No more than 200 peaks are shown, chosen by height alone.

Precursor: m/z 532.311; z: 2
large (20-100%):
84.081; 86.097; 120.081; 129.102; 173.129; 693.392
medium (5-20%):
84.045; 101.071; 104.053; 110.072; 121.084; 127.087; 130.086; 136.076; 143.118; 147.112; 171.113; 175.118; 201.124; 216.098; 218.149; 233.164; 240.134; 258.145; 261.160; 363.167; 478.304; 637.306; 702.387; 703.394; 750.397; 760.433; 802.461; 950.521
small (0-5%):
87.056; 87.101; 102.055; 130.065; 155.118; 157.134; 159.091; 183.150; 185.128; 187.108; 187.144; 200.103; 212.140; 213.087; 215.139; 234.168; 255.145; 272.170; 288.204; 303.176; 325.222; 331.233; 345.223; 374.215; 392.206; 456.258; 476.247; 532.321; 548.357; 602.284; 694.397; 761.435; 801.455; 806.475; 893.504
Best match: LGSISQFLAK
Confidence: confident, 99%
Modified residues: none; Elemental formula: C49H82N12O14; Calculated monoisotopic mass: 1062.6073 Da; Intensity explained: 67%; Bond coverage: 8 of 9; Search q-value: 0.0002; Source protein: RNA helicase (DPMN_179604, A0A9D4EGF5); Position in protein: 803-812; Species: Dreissena polymorpha
Fragment assignments:
  84.045 Imm-Q-NH3
  84.081 Imm-K-NH3
  86.097 Imm-L/I
  87.101 Imm-L/I 13C
  101.071 Imm-Q
  120.081 Imm-F
  121.084 Imm-F 13C
  129.102 y1-H2O+
  130.086 y1-NH3+
  143.118 a2+
  147.112 y1+
  157.134 int(LA-CO)
  171.113 b2+
  185.128 int(LA)
  201.124 y2-NH3+
  216.098 int(SQ)
  218.149 y2+
  233.164 int(FL-CO)
  234.168 int(FL-CO) 13C
  240.134 b3-H2O+
  258.145 b3+
  261.160 int(FL)
  331.233 y3+
  363.167 int(SQF)
  476.247 int(ISQF)
  478.304 y4+
  693.392 y6+
  694.397 y6+ 13C
  806.475 y7+
  893.504 y8+
  950.521 y9+

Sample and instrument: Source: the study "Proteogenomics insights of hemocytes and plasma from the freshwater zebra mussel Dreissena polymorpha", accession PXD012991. The analysed material came from Dreissena polymorpha. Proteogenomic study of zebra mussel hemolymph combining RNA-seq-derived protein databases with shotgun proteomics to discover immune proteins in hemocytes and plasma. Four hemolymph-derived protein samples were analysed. Enzyme: trypsin. The peptides were measured on Q Exactive.